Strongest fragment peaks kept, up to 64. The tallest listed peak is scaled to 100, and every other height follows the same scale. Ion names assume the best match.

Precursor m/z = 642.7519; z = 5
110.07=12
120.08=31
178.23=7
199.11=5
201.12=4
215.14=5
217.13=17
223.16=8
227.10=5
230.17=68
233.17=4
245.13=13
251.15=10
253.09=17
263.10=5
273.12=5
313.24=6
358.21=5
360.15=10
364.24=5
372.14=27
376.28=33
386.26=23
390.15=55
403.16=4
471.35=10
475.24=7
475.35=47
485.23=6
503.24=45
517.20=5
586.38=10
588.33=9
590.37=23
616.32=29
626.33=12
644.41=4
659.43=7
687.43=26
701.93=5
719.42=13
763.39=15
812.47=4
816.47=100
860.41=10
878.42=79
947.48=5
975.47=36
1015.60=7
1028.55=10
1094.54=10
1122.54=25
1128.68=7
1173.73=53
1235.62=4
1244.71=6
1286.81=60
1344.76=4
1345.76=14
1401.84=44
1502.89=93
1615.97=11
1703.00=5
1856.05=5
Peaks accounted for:
| m/z | ion |
|---|---|
| 376.28 | y1 |
| 475.35 | y2 |
| 590.37 | y3 |
| 719.42 | y4 |
| 816.47 | y5 |
| 1173.73 | y6 |
| 1286.81 | y7 |
| 1401.84 | y8 |
| 1502.89 | y9 |
| 1615.97 | y10 |
| 1703.00 | y11 |
| 253.09 | b2 |
| 390.15 | b3 |
| 503.24 | b4 |
| 616.32 | b5 |
| 763.39 | b6 |
| 878.42 | b7 |
| 975.47 | b8 |
| 1122.54 | b9 |
| 1235.62 | b10 |
| 1856.05 | y13-H2O |
| 372.14 | b3-H2O |
| 485.23 | b4-H2O |
| 860.41 | b7-H2O |
| 475.24 | a4 |
| 588.33 | a5 |
| 947.48 | a8 |
| 1094.54 | a9 |
| 199.11 | PE-CO internal |
| 201.12 | SL internal |
| 215.14 | LT internal |
| 217.13 | PF-CO internal |
| 223.16 | HI-CO internal |
| 227.10 | PE internal |
| 245.13 | PF internal |
| 251.15 | HI internal |
| 263.10 | FD internal |
| 273.12 | TGN internal |
| 358.21 | PFL internal |
| 360.15 | FDP internal |
| 364.24 | HII internal |
| 471.35 | IK[+229.1629] internal |
| 586.38 | DIK[+229.1629] internal |
| 687.43 | TDIK[+229.1629] internal |
| 110.07 | imm H |
| 120.08 | imm F |
| 230.17 | cleaved tag |
Candidates, best first: {"DHHIIFDPFLTGNSLTDIK[+229.1629]PEDVK[+229.1629]": "99%"}
Formula: C141[13C]8H231N33[15N]2O43; Precursor error: +1.8 ppm; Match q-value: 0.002; Neutral mass: 3208.723 Da

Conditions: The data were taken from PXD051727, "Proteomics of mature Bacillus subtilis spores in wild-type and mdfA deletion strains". This sample is of Bacillus subtilis PY79 origin. Conditions of this sample: strain: PY79; material: mature spores; extract: high pH reversed-phase peptide fraction; fraction: 4. The sample was digested using trypsin. Data were collected on Orbitrap Fusion.